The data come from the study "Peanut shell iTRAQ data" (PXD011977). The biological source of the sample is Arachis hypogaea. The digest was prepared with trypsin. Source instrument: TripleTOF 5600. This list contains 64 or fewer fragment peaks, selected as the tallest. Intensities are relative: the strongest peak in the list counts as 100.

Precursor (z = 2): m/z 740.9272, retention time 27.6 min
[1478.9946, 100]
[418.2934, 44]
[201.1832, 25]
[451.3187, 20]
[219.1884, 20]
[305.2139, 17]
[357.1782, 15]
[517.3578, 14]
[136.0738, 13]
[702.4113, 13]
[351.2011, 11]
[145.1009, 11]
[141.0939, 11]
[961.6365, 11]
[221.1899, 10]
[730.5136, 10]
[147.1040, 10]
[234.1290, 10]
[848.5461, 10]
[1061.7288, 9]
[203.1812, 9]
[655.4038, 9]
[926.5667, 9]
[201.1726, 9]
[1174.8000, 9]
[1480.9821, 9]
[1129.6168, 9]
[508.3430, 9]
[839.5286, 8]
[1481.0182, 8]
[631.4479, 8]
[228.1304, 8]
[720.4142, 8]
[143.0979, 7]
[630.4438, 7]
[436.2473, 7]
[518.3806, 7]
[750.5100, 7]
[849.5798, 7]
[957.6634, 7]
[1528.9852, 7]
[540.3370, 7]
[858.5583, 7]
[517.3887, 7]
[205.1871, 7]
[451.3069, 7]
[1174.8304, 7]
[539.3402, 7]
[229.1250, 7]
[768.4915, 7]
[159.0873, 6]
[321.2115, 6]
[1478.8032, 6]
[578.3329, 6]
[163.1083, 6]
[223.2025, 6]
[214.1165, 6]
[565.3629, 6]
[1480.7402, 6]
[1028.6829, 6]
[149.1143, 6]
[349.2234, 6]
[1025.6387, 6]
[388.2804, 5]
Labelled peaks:
b(2): 228.1304
tag ion: 305.2139
b(3): 357.1782
y(1): 451.3187
y(2): 508.3430
y(3): 655.4038
y(4): 768.4915
y(5): 839.5286
y(6): 926.5667
y(7): 1025.6387
Candidate: VQEVVSAIFGK(itraq8), 90%
Formula: C61[13C]7H113N16[15N]O19 | Error: -13.9 ppm | Intensity explained: 15% | Backbone bonds with an ion: 9 of 10 | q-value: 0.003 | Order not fixed by the main ion series: V1-Q2